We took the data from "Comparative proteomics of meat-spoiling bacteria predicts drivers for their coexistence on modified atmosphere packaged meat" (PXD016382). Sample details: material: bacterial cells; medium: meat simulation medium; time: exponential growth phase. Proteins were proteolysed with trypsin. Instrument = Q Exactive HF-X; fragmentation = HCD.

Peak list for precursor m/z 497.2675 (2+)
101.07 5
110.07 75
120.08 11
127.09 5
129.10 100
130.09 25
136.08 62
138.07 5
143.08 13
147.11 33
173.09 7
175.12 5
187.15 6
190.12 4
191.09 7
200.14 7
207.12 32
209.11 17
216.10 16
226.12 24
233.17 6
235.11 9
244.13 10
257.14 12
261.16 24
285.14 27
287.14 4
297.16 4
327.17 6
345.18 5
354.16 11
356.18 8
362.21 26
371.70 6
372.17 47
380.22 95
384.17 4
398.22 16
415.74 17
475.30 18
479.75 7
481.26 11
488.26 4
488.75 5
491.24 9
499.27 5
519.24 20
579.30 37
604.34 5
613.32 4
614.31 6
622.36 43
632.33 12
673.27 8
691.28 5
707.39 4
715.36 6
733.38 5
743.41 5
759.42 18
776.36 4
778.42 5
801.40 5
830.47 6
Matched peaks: 110.07 (immonium H); 120.08 (immonium F); 129.10 (y1-H2O+); 130.09 (y1-NH3+); 136.08 (immonium Y); 147.11 (y1+); 207.12 (a2+); 209.11 (int. AH); 216.10 (int. TN); 235.11 (b2+); 244.13 (y2-NH3+); 257.14 (int. HF-CO); 261.16 (y2+); 285.14 (int. HF); 345.18 (y3-NH3+); 354.16 (b3-H2O+); 356.18 (int. AHF); 362.21 (y3+); 371.70 (y6-NH3++); 372.17 (b3+); 380.22 (y6++); 398.22 (int. HFI); 415.74 (y7++); 475.30 (y4+); 488.26 (p-H2O++); 488.75 (p-NH3++); 491.24 (a4+); 499.27 (int. HFIT); 519.24 (b4+); 622.36 (y5+); 632.33 (b5+); 715.36 (b6-H2O+); 733.38 (b6+); 759.42 (y6+); 830.47 (y7+)
Peptide call: YAHFITNK
Certainty: almost certain
Modifications: none
Elemental formula: C47H68N12O12
Calculated mass: 992.5080 Da
Bonds covered: 7 of 7
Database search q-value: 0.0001
Measured neutral mass: 992.520 Da